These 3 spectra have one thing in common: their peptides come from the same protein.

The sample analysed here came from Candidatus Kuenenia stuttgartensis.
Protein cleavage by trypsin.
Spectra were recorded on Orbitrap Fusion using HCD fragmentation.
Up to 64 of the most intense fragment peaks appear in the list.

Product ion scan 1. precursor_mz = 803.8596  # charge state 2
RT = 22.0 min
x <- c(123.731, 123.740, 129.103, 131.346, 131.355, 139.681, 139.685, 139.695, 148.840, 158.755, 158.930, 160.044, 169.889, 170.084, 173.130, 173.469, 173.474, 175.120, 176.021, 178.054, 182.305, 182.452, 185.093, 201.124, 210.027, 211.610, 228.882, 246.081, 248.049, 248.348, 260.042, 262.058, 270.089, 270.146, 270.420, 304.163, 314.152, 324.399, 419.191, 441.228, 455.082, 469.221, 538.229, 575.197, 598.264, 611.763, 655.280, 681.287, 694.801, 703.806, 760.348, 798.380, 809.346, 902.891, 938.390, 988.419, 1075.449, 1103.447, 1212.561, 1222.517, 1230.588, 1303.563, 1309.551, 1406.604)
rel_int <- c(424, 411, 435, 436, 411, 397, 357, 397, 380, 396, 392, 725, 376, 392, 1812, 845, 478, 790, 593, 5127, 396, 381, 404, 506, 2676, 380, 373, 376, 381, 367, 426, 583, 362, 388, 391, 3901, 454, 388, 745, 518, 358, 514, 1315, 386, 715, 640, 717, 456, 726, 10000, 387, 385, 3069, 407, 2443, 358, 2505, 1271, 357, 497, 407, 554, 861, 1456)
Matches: {"SLPSFHEGAFDDER": "almost certain"}
Assigned peaks: {"703.806": "y12^2+", "304.163": "y2", "809.346": "y7", "1075.449": "y9", "938.390": "y8", "173.130": "a2", "1406.604": "y12", "538.229": "y9^2+", "1309.551": "y11", "175.120": "y1", "419.191": "y3", "694.801": "y12-18^2+", "655.280": "y11^2+", "598.264": "internal PSFHE", "611.763": "y10^2+", "1303.563": "b12", "469.221": "internal PSFH", "201.124": "b2", "1222.517": "y10", "681.287": "y5", "185.093": "internal PS", "760.348": "y13^2+", "798.380": "b7"}

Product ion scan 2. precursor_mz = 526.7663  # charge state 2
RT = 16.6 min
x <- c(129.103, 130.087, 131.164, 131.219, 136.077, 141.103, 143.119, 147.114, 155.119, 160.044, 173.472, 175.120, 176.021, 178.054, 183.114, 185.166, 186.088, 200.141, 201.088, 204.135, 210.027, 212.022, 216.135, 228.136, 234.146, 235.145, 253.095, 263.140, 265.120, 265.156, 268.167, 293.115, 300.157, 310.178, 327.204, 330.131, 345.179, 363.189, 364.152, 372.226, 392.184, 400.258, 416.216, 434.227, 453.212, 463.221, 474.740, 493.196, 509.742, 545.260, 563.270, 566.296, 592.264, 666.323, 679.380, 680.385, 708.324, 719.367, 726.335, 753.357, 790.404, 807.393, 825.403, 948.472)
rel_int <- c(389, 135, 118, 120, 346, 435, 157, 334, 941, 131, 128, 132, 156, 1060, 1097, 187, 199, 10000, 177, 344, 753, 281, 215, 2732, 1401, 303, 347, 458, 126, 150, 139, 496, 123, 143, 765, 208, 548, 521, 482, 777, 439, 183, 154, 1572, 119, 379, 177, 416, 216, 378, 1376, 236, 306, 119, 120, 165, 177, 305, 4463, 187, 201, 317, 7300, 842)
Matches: {"NIVYEAESK": "almost certain"}
Assigned peaks: {"200.141": "a2", "825.403": "y7", "726.335": "y6", "228.136": "b2", "434.227": "y4", "234.146": "y2", "563.270": "y5", "327.204": "b3", "345.179": "y3-18", "363.189": "y3", "293.115": "internal YE", "364.152": "internal YEA", "263.140": "internal VY", "392.184": "internal VYE", "493.196": "internal YEAE", "129.103": "y1-18", "463.221": "internal VYEA", "545.260": "y5-18", "136.077": "immonium Y", "147.114": "y1", "807.393": "y7-18", "235.145": "internal VY-28", "216.135": "y2-18", "330.131": "internal EAE", "201.088": "internal EA", "708.324": "y6-18", "416.216": "y4-18", "310.178": "b3-17", "130.087": "y1-17", "265.120": "internal YE-28"}

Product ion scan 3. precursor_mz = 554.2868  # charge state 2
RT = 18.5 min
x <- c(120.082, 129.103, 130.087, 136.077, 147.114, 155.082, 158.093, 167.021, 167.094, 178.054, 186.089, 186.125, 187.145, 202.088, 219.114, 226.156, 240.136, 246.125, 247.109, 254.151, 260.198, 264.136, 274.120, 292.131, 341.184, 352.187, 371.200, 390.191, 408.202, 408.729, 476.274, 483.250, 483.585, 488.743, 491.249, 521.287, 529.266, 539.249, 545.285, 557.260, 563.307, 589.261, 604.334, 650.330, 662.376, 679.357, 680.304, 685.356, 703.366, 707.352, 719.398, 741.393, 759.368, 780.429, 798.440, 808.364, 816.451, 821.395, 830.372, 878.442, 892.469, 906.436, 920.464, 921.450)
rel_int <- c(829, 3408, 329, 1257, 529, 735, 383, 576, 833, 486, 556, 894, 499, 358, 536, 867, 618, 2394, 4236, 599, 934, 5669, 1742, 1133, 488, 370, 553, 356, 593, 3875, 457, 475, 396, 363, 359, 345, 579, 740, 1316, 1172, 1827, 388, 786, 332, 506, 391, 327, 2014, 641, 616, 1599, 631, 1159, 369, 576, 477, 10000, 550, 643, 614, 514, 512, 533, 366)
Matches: {"QYPGVSSEKI": "almost certain"}
Assigned peaks: {"816.451": "y8", "264.136": "a2", "408.729": "y8^2+", "563.307": "y5", "274.120": "b2-18", "719.398": "y7", "545.285": "parent-18^2+", "136.077": "immonium Y", "557.260": "internal PGVSSE", "292.131": "b2", "260.198": "y2", "155.082": "internal PG", "830.372": "b8-18", "254.151": "internal PGV", "798.440": "y8-18", "662.376": "y6", "341.184": "internal PGVS", "476.274": "y4", "488.743": "b9^2+"}

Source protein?
Polyamine aminopropyltransferase (speE, Q1PW20, Kuenenia stuttgartiensis).

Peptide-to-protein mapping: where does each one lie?
NIVYEAESK (25-33), SLPSFHEGAFDDER (122-135), QYPGVSSEKI (304-313).

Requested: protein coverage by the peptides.
In residues: 33 of 313, or 11%.